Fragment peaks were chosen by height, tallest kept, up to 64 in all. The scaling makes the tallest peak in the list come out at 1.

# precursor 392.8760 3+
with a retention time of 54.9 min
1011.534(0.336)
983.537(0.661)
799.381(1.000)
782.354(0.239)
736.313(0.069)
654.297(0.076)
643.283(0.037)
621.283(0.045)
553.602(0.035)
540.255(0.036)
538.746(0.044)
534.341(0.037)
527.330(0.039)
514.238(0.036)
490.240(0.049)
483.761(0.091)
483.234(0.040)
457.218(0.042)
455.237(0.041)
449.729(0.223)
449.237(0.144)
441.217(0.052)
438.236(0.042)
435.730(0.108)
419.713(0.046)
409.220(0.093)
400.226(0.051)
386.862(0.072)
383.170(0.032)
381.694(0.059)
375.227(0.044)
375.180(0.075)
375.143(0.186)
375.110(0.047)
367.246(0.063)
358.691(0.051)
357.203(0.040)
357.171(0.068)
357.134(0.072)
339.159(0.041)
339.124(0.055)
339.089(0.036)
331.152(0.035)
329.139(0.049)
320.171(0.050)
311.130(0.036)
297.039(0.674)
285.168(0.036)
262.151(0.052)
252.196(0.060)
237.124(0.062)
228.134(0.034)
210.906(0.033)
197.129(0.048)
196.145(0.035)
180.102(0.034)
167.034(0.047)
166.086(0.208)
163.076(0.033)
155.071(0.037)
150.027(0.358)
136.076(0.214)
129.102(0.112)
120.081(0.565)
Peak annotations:
166.09	y_1 +F
534.34	y_4 +RVL
285.17	b_2 +RQ
514.24	b_4 +DN
643.28	b_5 +E
799.38	b_6 +R
449.73	b_7^2+ +V
1011.53	b_8 +L
383.17	b_3-NH3
782.35	b_6-NH3
441.22	b_7-NH3^2+
983.54	a_8
120.08	immonium F
Plausible peptides:
* RQDNERVLF 99%
Mods: none
Theoretical neutral mass: 1175.6047 Da
Matched intensity: 46%
Backbone bonds with an ion: 6 of 8
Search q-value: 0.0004
Observed mass: 1175.606 Da

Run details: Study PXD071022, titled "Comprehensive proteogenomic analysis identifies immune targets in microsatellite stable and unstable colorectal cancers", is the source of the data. Sample source (organism): Homo sapiens. Sample conditions: material: primary tumor tissue (colon); clinical group: mucinous adenocarcinoma; extract: HLA class I peptides (W6/32 immunoprecipitation). Which protease was used? None; the peptides were measured undigested. Instrument used: Orbitrap Ascend.